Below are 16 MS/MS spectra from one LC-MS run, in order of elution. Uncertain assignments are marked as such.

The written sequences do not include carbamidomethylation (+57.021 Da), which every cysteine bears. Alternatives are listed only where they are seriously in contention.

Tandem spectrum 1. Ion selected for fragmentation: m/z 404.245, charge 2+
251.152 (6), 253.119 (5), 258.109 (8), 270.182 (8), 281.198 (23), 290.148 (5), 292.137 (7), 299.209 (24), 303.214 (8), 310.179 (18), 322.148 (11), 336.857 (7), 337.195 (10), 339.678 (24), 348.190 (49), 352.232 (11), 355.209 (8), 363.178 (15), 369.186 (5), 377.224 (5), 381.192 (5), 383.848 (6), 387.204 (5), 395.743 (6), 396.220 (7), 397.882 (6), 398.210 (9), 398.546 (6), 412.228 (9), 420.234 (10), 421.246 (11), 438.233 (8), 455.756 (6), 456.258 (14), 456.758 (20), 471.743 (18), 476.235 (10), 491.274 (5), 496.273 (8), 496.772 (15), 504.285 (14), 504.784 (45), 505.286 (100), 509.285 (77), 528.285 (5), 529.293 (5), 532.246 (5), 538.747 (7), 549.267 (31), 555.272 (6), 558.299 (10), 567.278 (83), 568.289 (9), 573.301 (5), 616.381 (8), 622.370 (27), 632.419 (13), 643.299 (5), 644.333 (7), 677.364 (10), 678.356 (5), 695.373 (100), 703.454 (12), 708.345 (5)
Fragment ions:
281.198: b3-H2O
299.209: b3
355.209: y3
412.228: y4
509.285: y5
622.370: y6
Peptide: GKLPGHAK
Confidence in the match: strong, 95%
Other possibilities: nothing close
Modified residues: none | Bonds covered: 4 of 7 | Neutral mass: 806.475 Da

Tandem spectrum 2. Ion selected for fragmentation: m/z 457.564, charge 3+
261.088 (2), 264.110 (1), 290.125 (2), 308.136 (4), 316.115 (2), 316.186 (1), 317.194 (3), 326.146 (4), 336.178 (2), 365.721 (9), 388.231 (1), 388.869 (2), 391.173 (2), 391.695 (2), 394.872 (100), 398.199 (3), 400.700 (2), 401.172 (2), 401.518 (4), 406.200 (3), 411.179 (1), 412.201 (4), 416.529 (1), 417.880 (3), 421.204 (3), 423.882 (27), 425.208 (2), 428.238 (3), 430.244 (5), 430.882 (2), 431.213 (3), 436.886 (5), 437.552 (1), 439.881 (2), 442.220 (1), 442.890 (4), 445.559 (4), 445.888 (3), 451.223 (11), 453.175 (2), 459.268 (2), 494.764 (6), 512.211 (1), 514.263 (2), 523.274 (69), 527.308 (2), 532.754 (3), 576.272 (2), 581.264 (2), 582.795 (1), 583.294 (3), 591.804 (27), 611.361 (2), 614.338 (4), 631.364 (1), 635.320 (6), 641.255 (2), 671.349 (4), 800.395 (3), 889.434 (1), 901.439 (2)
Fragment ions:
308.136: b3-H2O
316.115: internal GEE
316.186: y5^2
326.146: b3
365.721: y6^2
394.872: y10^3
423.882: y11^3
428.238: y3-NH3
430.244: y7^2
453.175: internal HGEE
494.764: y8^2
512.211: b5
523.274: y9^2
527.308: y4-NH3
582.795: y10-H2O^2
583.294: y10-NH3^2
591.804: y10^2
614.338: y5-NH3
631.364: y5
635.320: y11^2
641.255: b6
Peptide: TSHGEEVSVNRR
Confidence in the match: very strong, 99%
Other possibilities: nothing close
Modified residues: none | Bonds covered: 7 of 11 | Neutral mass: 1369.670 Da

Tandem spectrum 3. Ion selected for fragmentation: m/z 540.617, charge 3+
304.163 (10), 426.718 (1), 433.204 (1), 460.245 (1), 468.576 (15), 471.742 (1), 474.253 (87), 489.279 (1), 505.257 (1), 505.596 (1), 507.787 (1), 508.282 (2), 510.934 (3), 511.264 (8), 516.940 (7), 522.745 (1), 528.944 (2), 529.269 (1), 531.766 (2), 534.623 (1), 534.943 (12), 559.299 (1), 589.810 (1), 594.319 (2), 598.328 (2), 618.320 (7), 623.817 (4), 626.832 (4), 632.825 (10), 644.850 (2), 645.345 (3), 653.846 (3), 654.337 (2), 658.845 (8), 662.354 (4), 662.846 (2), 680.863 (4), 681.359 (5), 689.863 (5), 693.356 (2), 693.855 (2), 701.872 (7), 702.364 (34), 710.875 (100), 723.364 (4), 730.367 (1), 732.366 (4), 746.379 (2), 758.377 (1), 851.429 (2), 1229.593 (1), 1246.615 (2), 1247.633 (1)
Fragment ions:
304.163: y2
433.204: y3
471.742: y8^2
474.253: y13^3
516.940: y14^3
534.623: precursor-H2O^3
534.943: precursor-NH3^3
589.810: y10-NH3^2
594.319: b12^2
598.328: y10^2
618.320: y11-NH3^2
626.832: y11^2
653.846: y12-NH3^2
658.845: b13^2
662.354: y12^2
701.872: y13-H2O^2
702.364: y13-NH3^2
710.875: y13^2
723.364: b14^2
Peptide: AQPAGPRPNAAREER
Confidence in the match: very strong, 99%
Other possibilities: nothing close
Modified residues: none | Bonds covered: 9 of 14 | Neutral mass: 1618.829 Da

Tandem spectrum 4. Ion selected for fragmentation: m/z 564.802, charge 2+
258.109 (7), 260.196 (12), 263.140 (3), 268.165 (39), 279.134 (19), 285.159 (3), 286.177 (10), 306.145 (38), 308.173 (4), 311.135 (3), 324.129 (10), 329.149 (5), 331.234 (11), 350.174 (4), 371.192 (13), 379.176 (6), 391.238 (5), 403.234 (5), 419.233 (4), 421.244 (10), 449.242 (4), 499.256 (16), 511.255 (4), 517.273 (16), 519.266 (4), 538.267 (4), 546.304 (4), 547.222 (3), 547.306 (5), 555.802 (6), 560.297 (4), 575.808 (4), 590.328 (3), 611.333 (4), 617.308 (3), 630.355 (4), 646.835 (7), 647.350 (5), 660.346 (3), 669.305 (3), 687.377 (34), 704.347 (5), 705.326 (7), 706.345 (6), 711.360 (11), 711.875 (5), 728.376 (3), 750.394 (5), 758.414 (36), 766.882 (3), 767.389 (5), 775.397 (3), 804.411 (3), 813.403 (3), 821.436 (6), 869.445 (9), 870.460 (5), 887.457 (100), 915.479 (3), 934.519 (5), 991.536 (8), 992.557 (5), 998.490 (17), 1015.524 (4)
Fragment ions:
308.173: b3
546.304: y5
555.802: precursor-H2O^2
750.394: y7
804.411: y8-NH3
821.436: y8
934.519: y9
991.536: y10
Peptide: HGLAFGVGSQR
Confidence in the match: strong, 90%
Other possibilities: nothing close
Modified residues: none | Bonds covered: 5 of 10 | Neutral mass: 1127.589 Da

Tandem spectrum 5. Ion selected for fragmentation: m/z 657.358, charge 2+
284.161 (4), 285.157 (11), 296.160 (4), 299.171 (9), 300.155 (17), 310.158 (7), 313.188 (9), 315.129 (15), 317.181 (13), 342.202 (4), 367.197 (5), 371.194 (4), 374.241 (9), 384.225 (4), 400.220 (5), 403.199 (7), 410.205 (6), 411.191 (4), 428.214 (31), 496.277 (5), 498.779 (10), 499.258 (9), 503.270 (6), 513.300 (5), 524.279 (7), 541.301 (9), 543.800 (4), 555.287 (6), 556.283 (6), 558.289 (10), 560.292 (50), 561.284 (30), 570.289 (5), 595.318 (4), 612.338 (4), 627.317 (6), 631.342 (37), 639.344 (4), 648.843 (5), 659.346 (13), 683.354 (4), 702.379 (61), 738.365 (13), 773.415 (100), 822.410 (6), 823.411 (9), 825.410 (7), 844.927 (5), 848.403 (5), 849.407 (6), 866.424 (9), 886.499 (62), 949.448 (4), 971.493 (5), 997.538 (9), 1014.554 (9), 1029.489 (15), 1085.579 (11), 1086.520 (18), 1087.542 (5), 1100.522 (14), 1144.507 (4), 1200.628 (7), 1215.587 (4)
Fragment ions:
300.155: b3
313.188: internal GAAL
342.202: internal IEV
400.220: a5
410.205: b5-H2O
428.214: b5
498.779: y10-H2O^2
499.258: b6
612.338: b7
648.843: precursor-NH3^2
702.379: y6
886.499: y8
997.538: y10-NH3
1014.554: y10
1085.579: y11
Peptide: VEAGAALIEVDAR
Confidence in the match: strong, 90%
Other possibilities: nothing close
Modified residues: none | Bonds covered: 5 of 12 | Neutral mass: 1312.701 Da
Likely interfering peptide: LNAQLAAAGENIK, 2+, precursor 656.86. Ions: b3 299.171, y3 374.241, y6 631.342, y8 773.415

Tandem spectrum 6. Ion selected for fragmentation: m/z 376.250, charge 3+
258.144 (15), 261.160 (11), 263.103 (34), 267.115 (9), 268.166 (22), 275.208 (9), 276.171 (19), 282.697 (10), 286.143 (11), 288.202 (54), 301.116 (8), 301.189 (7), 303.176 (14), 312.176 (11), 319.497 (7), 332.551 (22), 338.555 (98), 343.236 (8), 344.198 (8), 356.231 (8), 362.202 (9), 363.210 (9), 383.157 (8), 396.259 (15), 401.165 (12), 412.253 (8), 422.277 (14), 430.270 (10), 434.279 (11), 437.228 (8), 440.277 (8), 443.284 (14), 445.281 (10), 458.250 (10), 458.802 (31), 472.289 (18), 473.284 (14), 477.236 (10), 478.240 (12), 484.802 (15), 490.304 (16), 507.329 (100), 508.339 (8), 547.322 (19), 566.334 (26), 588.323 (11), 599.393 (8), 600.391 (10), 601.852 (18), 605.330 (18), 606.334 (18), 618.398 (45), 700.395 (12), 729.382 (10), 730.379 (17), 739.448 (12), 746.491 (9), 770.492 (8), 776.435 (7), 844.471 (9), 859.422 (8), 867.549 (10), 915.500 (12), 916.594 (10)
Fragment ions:
268.166: b3
275.208: y2
301.189: y5-NH3^2
338.555: y9^3
344.198: internal PVF
396.259: internal PGLK
422.277: y3
458.802: y8^2
472.289: internal KPVF
507.329: y9^2
618.398: y5
746.491: y6
916.594: y8
Peptide: IPGLKPVFKK
Confidence in the match: very strong, 99%
Other possibilities: nothing close
Modified residues: none | Bonds covered: 7 of 9 | Neutral mass: 1125.728 Da

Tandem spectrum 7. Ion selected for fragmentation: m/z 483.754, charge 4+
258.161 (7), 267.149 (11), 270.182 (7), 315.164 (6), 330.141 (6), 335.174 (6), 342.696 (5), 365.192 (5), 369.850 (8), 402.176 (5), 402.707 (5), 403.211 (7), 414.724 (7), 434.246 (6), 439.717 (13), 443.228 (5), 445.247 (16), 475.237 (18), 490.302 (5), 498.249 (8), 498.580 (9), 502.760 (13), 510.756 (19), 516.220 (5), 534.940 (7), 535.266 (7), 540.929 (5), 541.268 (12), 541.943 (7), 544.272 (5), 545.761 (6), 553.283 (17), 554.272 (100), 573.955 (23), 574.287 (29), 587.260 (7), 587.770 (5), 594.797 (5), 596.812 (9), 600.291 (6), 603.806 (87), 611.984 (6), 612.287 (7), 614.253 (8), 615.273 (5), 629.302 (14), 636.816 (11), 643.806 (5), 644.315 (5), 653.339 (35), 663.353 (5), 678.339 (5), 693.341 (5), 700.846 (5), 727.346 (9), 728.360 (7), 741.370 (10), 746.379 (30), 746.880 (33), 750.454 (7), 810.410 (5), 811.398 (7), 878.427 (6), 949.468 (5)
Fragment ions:
335.174: y3
342.696: y6^2
434.246: y4
498.249: y14^3
498.580: y14^3 13C
540.929: y16^3
573.955: y17^3
574.287: y17^3 13C
600.291: y11^2
678.339: y13^2
693.341: b14^2
Peptide: VIVGAHGVAAEEDHLVMGK
Confidence in the match: strong, 90%
Other possibilities: nothing close
Modified residues: none | Bonds covered: 9 of 18 | Neutral mass: 1930.987 Da

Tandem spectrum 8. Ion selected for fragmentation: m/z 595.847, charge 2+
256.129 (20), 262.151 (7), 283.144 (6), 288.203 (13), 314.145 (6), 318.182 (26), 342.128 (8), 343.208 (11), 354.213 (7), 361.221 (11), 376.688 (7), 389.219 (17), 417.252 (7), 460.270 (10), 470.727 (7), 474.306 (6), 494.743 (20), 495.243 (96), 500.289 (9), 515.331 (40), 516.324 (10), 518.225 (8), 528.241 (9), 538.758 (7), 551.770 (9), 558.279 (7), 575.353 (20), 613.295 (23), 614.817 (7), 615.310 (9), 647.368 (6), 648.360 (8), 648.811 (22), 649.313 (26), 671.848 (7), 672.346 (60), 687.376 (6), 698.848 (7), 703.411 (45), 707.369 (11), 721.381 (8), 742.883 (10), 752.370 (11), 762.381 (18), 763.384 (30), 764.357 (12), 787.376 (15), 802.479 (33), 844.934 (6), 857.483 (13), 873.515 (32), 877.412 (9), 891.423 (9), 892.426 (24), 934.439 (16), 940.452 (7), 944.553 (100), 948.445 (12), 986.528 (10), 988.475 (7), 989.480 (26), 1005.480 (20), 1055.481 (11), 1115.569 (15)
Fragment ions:
262.151: y2
318.182: b3
343.208: y3-H2O
361.221: y3
389.219: b4
474.306: y4
575.353: y5
703.411: y6
802.479: y7
873.515: y8
944.553: y9
Peptide: FVAAVQTLVSR
Confidence in the match: very strong, 99%
Other possibilities: nothing close
Modified residues: none | Bonds covered: 8 of 10 | Neutral mass: 1189.679 Da
Likely interfering peptide: VGFAANIEEGLESKPAR, 3+, precursor 596.65. Ions: y6 687.376, y8 857.483, y9 986.528, b10 988.475, y10 1115.569

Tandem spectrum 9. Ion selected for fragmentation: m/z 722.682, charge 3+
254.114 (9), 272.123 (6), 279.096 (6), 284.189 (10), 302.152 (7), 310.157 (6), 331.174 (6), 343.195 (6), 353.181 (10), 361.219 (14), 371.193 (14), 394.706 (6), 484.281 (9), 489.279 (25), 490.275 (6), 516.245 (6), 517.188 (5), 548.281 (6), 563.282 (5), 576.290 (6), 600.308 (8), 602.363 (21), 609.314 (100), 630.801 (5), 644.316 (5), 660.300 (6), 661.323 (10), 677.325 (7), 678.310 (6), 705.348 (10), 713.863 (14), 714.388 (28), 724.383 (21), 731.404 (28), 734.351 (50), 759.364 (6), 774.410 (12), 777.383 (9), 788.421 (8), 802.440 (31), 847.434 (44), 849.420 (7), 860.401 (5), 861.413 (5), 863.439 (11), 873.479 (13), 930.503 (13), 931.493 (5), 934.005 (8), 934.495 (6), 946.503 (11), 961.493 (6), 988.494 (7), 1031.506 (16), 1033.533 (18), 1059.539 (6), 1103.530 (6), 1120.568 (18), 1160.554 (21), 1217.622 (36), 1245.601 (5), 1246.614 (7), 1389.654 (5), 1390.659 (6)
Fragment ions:
254.114: internal AAE-H2O
272.123: internal AAE
353.181: internal ELQ-H2O
361.219: y3
371.193: internal ELQ
489.279: y4
602.363: y5
660.300: b7-H2O
678.310: b7
731.404: y6
759.364: b8-H2O
777.383: b8
802.440: y7
873.479: y8
988.494: y9
1103.530: y10
1160.554: y11
1389.654: y13
1390.659: y13 13C
Peptide: DAFGSSLVTQGDDAAELQSVR
Confidence in the match: weak, 50%
Other possibilities: DAFGSSLVTQGDDAAEIQSVR (weak, 50%)
The sequence fits with Ile and with Leu.
Neutral mass: 2165.024 Da
Likely interfering peptide: EVPSSVIGEEIMR, 2+, precursor 723.37. Ions: y5 677.325, y6 734.351, y7 847.434, y8 946.503, y9 1033.533, y10 1120.568, y11 1217.622

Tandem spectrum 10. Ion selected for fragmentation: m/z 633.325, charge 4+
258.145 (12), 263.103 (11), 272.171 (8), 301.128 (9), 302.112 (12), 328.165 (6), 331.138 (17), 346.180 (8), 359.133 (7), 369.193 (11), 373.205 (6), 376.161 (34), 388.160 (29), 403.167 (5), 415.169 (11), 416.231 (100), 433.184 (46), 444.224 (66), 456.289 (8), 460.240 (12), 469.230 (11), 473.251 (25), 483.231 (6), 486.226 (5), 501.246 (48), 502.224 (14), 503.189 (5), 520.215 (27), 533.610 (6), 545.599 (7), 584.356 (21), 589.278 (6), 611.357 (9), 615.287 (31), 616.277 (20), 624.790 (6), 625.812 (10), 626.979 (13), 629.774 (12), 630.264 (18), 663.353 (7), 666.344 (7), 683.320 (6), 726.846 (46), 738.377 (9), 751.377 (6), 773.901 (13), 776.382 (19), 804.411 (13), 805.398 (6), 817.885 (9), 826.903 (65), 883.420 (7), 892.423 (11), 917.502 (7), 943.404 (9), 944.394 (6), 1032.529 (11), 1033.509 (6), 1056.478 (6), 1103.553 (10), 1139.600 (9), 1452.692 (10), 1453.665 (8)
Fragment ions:
272.171: y2
456.289: y4
584.356: y6
738.377: y14^2
773.901: y15^2
1139.600: y11
Peptide: ENLQVEASLAAQHPGQSWGAAIPR
Confidence in the match: strong, 90%
Other possibilities: nothing close
Modified residues: none | Bonds covered: 6 of 23 | Neutral mass: 2529.271 Da
Likely interfering peptide: LMTVSDFADITKDSPEK, 3+, precursor 632.98. Ions: b3 346.180, y4 460.240, y7 804.411, y9 1032.529, y10 1103.553, y13 1452.692

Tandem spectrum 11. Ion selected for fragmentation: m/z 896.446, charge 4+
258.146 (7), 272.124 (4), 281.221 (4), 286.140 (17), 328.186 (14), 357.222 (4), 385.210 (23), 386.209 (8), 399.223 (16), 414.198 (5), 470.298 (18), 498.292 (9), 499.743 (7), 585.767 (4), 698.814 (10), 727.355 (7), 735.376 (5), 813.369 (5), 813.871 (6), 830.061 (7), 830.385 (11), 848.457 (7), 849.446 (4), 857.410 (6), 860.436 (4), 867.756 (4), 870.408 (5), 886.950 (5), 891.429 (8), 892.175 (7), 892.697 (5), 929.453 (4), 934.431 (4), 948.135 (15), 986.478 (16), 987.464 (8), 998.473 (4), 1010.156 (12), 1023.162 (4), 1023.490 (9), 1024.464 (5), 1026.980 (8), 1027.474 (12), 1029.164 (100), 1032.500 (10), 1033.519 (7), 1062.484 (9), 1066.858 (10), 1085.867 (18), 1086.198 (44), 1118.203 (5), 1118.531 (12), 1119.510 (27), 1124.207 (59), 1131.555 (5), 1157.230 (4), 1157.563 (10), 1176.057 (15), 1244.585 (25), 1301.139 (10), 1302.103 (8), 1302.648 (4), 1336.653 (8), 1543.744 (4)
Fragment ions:
272.124: internal VDG
286.140: internal DGI
328.186: b3
385.210: b4
470.298: a5
498.292: b5
499.743: y8^2
585.767: y10^2
698.814: y12^2
727.355: y6
813.369: y14^2
813.871: y14^2 13C
830.061: y22^3
849.446: b18-H2O^2
867.756: y23^3
891.429: y24^3
934.431: y16^2
948.135: y26^3
986.478: y27^3
998.473: y8
1010.156: y28^3
1026.980: y18^2
1027.474: y18^2 13C
1029.164: y29^3
1062.484: y19^2
1066.858: y30^3
1085.867: y31^3
1086.198: y31^3 13C
1119.510: y20^2
1124.207: y32^3
1157.230: y33^3
1157.563: y33^3 13C
1176.057: y21^2
1244.585: y22^2
1301.139: y23^2
1336.653: y24^2
Peptide: LVDGIGADGLALHLNAGQELTQPEGDRDFQGGYR
Confidence in the match: very strong, 99%
Other possibilities: nothing close
Modified residues: none | Bonds covered: 21 of 33 | Neutral mass: 3581.755 Da

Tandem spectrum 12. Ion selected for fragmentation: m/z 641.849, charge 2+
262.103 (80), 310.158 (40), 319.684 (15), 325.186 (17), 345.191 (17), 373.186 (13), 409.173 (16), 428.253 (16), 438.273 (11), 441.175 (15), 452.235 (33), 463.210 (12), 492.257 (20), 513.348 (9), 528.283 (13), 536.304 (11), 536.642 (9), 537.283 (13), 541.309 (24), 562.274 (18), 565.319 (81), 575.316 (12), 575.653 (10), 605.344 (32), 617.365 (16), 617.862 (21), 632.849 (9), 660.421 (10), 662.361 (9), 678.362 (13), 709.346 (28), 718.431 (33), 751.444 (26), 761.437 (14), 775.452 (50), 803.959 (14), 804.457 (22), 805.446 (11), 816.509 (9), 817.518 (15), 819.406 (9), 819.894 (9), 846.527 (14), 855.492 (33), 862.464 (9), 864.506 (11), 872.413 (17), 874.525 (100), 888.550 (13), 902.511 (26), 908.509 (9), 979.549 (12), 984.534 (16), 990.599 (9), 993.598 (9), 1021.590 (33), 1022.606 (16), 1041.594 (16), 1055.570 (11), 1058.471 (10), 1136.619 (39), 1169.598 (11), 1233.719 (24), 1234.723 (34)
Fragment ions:
428.253: y7^2
492.257: y4
528.283: y9^2
605.344: y5
632.849: precursor-H2O^2
678.362: b7
718.431: y6
855.492: y7
984.534: y8
1055.570: y9
Peptide: GGLAEHILSVMR
Confidence in the match: moderate, 65%
Other possibilities: GGLAEHLLSVMR (very weak, 25%)
The sequence fits with Ile and with Leu.
Neutral mass: 1281.683 Da

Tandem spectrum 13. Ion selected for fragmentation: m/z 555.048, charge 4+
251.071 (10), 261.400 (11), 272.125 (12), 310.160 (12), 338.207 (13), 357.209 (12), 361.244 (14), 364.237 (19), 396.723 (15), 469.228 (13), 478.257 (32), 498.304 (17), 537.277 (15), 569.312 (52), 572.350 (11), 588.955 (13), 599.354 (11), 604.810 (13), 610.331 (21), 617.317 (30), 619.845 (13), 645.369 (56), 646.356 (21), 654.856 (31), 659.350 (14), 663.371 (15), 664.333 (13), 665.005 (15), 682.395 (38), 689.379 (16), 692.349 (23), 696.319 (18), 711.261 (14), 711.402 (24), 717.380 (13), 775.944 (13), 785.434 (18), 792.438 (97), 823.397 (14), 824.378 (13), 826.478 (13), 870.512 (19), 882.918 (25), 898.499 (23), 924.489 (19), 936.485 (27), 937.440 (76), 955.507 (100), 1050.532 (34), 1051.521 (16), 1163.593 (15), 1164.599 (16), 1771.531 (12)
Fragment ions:
361.244: y3
396.723: y6^2
478.257: y7^2
498.304: y4
588.955: y15^3
645.369: y5
664.333: y17^3
792.438: y6
882.918: y15^2
955.507: y7
1163.593: b11
1164.599: b11 13C
Peptide: LLLIHGTADDNVYFFHTLK
Confidence in the match: strong, 90%
Other possibilities: nothing close
Modified residues: none | Bonds covered: 8 of 18 | Neutral mass: 2216.163 Da

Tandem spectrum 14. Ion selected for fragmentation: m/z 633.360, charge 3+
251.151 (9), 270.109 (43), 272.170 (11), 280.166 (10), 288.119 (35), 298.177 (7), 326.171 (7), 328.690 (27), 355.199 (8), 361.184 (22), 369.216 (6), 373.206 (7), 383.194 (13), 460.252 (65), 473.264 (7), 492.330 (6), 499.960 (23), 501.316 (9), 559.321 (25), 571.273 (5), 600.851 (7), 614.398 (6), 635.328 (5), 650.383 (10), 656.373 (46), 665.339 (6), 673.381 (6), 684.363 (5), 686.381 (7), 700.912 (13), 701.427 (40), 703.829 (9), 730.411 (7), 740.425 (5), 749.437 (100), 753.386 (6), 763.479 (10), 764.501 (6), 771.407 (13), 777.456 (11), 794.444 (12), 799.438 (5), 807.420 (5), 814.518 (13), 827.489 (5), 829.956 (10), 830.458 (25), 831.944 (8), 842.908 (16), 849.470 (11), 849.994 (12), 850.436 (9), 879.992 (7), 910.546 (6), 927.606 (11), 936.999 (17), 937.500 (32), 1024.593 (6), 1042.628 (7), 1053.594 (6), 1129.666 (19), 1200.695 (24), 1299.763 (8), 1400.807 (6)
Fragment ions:
270.109: b3-H2O
272.170: y2
280.166: internal SLP-H2O
288.119: b3
298.177: internal SLP
369.216: internal PTVA
383.194: b4-H2O
501.316: y4
571.273: internal PTVASD
600.851: y11^2
614.398: y5
650.383: y12^2
700.912: y13^2
701.427: y6
740.425: y14-H2O^2
749.437: y14^2
814.518: y7
927.606: y8
1042.628: y9
1129.666: y10
1200.695: y11
1299.763: y12
1400.807: y13
Peptide: AESLPTVASDLISLTKPR
Confidence in the match: very strong, 99%
Other possibilities: nothing close
Modified residues: none | Bonds covered: 13 of 17 | Neutral mass: 1897.058 Da
Likely interfering peptide: KLHLSLAFNPSHLEAVDPVVEGR, 4+, precursor 632.84. Ions: y3 361.184, y4 460.252, b4 492.330, y5 559.321, y6 656.373, b7 763.479, b8 910.546, b9 1024.593

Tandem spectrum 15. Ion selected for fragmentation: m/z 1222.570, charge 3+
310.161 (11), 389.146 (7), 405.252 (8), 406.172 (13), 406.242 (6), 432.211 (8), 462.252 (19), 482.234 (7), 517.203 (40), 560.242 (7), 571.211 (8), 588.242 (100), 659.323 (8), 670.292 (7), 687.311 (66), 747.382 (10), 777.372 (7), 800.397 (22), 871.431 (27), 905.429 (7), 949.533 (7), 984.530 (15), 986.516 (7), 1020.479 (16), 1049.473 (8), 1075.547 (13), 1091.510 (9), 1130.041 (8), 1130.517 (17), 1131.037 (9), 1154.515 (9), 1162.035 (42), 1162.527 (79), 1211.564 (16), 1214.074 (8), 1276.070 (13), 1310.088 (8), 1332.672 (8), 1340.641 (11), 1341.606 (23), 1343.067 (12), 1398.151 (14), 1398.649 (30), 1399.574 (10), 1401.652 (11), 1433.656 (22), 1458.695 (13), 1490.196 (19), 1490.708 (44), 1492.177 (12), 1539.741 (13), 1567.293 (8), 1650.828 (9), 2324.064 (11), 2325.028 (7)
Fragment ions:
389.146: b3
406.172: internal YNQ
462.252: y4
482.234: y9^2
517.203: b4
560.242: y5-NH3
571.211: b5-NH3
588.242: b5
670.292: b6-NH3
687.311: b6
747.382: y7
800.397: b7
871.431: b8
984.530: b9
1020.479: y10
1091.510: y11
1162.035: y22^2
1162.527: y22^2 13C
1211.564: y23^2
1276.070: y24^2
1332.672: y14
1341.606: y25^2
1398.151: y26^2
1398.649: y26^2 13C
1401.652: y27-CH4SO^2
1433.656: y27^2
1490.196: y28^2
1490.708: y28^2 13C
1539.741: y29^2
Peptide: [Gln->pyro-Glu]-QYNQAVIALMEVPESETHM[Oxidation]YGIAAGTDLGDGVMR
Confidence in the match: strong, 90%
Other possibilities: nothing close
Modified residues: cyclisation to pyroglutamate on the N-terminus and oxidation on M19 | Bonds covered: 16 of 33 | Neutral mass: 3664.688 Da

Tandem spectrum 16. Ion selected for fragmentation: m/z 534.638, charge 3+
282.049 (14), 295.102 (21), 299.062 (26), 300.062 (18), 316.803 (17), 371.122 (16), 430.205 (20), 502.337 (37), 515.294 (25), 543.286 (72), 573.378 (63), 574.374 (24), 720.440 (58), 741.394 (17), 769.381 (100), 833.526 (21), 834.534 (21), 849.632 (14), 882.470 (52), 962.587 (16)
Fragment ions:
430.205: b4
502.337: y4
515.294: a5
543.286: b5
573.378: y5
720.440: y6
741.394: a7
769.381: b7
833.526: y7
834.534: y7 13C
882.470: b8
Peptide: RSDALPELFATLLR
Confidence in the match: strong, 90%
Other possibilities: nothing close
Modified residues: none | Bonds covered: 6 of 13 | Neutral mass: 1600.892 Da

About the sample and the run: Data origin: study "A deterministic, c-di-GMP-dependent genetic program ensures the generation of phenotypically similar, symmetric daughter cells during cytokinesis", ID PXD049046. The sample was taken from Myxococcus xanthus. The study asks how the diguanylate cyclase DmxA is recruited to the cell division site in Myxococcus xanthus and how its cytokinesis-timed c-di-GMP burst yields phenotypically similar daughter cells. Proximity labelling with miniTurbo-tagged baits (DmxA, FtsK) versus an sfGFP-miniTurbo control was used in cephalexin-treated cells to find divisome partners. Sample conditions: material: cells; treatment: biotin 100 µM and cephalexin 35 µg/ml; time: 4 h; medium: 1% CTT liquid medium; extract: streptavidin enrichment of biotinylated proteins, on-bead tryptic digest. The protease used was trypsin. Instrument used: Orbitrap Exploris 480. Fragmentation used: HCD.